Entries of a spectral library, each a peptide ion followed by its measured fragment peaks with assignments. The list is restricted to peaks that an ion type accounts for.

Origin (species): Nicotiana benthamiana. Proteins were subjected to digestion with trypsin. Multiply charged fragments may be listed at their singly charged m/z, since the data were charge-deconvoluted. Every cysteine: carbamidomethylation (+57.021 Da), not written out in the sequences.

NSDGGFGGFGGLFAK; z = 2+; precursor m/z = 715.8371
115.0505:5.5 int(GG)
120.0810:34.4 Imm-F
129.1024:16.0 y1-H2O
130.0864:13.6 y1-NH3
147.1128:28.4 y1
174.0874:35.0 a2
184.0717:10.6 b2-H2O
185.0557:10.9 b2-NH3
200.1392:5.7 y2-H2O
201.1235:3.8 y2-NH3
202.0822:47.2 b2
203.0661:3.5 int(SD)
218.1499:18.1 y2
228.1342:16.6 int(GGL)
230.0772:7.6 int(DGG)
262.1184:5.4 int(GGF)
299.0986:14.2 b3-H2O
300.0824:5.5 b3-NH3
317.1089:11.3 b3
365.2182:24.0 y3
374.1309:3.5 b4
413.1412:4.1 b5-H2O
414.1251:6.3 b5-NH3
431.1520:3.5 b5
478.3027:5.3 y4
535.3238:8.2 y5
561.1935:4.9 b6-NH3
592.3452:28.3 y6
739.4144:12.7 y7
796.4353:27.4 y8
853.4568:100.0 y9
1000.5254:28.6 y10
1057.5464:18.3 y11
1114.5681:36.5 y12
1229.5955:27.3 y13
Reliability: 99%

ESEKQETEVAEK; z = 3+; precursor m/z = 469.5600
101.0715:8.0 Imm-Q
102.0555:54.2 a1
129.1025:100.0 y1-H2O
130.0865:29.0 y1-NH3
147.1129:36.2 y1
189.0870:6.6 a2
199.0713:9.5 b2-H2O
217.0821:5.2 b2
258.1449:12.9 y2-H2O
276.1553:6.9 y2
446.2611:28.6 y4
456.2097:4.0 b4-H2O
557.2931:4.9 y5-H2O
566.2582:6.4 b10^2
575.3036:21.0 y5
584.2677:11.3 b5-H2O
676.3525:12.7 y6
713.3116:5.2 b6-H2O
805.3871:4.0 y7
Reliability: 99%

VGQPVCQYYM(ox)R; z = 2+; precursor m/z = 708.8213
101.0714:64.4 Imm-Q
129.1024:12.9 a2
136.0757:13.4 Imm-Y
157.0971:22.1 b2
175.1189:22.8 y1
257.1592:11.7 a3
283.1398:10.6 int(GQP)
285.1555:27.1 b3
322.1546:4.1 y2
357.1587:8.1 int(PVC)
485.2176:15.6 y3
584.2823:6.3 y4-CH4SO
648.2810:13.6 y4
712.3403:7.4 y5-CH4SO
776.3398:16.8 y5
872.3713:27.1 y6-CH4SO
936.3706:47.5 y6
971.4399:8.2 y7-CH4SO
1035.4387:10.9 y7
1068.4932:84.4 y8-CH4SO
1132.4911:100.0 y8
Reliability: 99%

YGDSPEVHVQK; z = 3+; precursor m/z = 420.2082
101.0714:3.1 Imm-Q
102.0553:2.1 Imm-E
110.0716:4.4 Imm-H
129.1024:33.8 y1-H2O
130.0864:6.3 y1-NH3
136.0757:100.0 Imm-Y
147.1128:9.8 y1
193.0972:2.8 a2
221.0920:2.5 b2
258.1447:2.5 y2-NH3
260.0875:2.0 int(GDS)
275.1709:2.4 y2
374.2396:2.9 y3
511.2987:4.2 y4
562.2974:1.8 int(PEVHV)
610.3668:5.6 y5
739.4097:3.4 y6
836.4626:22.7 y7
905.4836:1.6 y8-H2O
923.4945:4.6 y8
Reliability: 99%